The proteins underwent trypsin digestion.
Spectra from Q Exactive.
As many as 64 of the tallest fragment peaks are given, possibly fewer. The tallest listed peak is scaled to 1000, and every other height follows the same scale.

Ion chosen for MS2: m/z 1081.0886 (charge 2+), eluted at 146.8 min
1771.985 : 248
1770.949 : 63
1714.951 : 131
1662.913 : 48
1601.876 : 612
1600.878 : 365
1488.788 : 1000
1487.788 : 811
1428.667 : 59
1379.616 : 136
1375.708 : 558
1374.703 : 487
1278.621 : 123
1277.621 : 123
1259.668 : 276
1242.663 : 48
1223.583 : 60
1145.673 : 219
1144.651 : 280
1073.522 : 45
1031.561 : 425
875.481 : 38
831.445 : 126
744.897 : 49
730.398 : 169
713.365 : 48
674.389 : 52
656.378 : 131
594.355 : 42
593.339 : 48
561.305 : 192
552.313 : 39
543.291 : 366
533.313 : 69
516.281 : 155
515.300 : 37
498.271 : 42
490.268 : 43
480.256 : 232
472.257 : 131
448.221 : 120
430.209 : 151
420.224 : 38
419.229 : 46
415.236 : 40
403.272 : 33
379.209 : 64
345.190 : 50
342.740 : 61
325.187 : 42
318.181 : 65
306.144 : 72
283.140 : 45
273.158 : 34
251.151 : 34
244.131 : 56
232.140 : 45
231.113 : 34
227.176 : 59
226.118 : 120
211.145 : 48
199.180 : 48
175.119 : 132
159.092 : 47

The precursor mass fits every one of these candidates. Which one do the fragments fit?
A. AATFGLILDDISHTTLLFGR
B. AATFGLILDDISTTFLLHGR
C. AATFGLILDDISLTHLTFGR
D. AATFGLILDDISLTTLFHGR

AATFGLILDDISLTHLTFGR, option C. Matched b and y ions: 14 for A, 13 for B, 18 for C and 15 for D.

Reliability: secure, 99%
Ions assigned: 175.119 -> y(1) | 199.180 -> int. LI-28 | 226.118 -> b(3)-18 | 227.176 -> int. LI | 232.140 -> y(2) | 244.131 -> b(3) | 251.151 -> int. HL | 306.144 -> int. TFG | 318.181 -> int. FGL | 379.209 -> y(3) | 419.229 -> int. TFGL | 420.224 -> a(5) | 430.209 -> b(5)-18 | 448.221 -> b(5) | 480.256 -> y(4) | 543.291 -> b(6)-18 | 561.305 -> b(6) | 593.339 -> y(5) | 656.378 -> b(7)-18 | 674.389 -> b(7) | 713.365 -> y(6)-17 | 730.398 -> y(6) | 831.445 -> y(7) | 1031.561 -> y(9) | 1144.651 -> y(10) | 1242.663 -> y(11)-17 | 1259.668 -> y(11) | 1374.703 -> y(12) | 1375.708 -> y(12) isotope | 1487.788 -> y(13) | 1488.788 -> y(13) isotope | 1600.878 -> y(14) | 1601.876 -> y(14) isotope | 1770.949 -> y(16)